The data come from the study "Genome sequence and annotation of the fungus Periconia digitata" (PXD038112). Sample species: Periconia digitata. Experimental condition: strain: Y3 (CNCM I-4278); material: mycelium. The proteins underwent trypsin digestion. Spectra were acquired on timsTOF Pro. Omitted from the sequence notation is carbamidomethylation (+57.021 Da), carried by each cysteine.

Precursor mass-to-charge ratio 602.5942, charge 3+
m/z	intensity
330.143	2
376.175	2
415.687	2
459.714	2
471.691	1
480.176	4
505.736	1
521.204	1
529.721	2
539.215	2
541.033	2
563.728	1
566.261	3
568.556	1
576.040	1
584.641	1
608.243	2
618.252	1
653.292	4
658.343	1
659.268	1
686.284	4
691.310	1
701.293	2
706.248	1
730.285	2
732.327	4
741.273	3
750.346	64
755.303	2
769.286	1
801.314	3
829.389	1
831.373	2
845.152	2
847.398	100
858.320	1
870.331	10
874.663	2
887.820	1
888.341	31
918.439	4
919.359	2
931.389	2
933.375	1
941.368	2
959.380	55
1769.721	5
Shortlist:
- TGHGADFSDAPPSYNNR - 0.90
Mods: none | Chemical formula: C76H108N24O28 | Share of listed intensity explained: 84% | Backbone bonds with an ion: 7 of 16 | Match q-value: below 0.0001 | Protein's organism: Periconia digitata | Residues whose order the peaks leave open: T1-D6, S8-D9, Y14-R17
Matched peaks: y4 (566.261); y5 (653.292); y6 (750.346); y7 (847.398); y8 (918.439); b6 (539.215); b7 (686.284); b9 (888.341); b10 (959.380); y6-H2O (732.327); y7-H2O (829.389); y7-NH3²⁺ (415.687); b6-H2O (521.204); b8-H2O (755.303); b9-H2O (870.331); b10-H2O (941.368)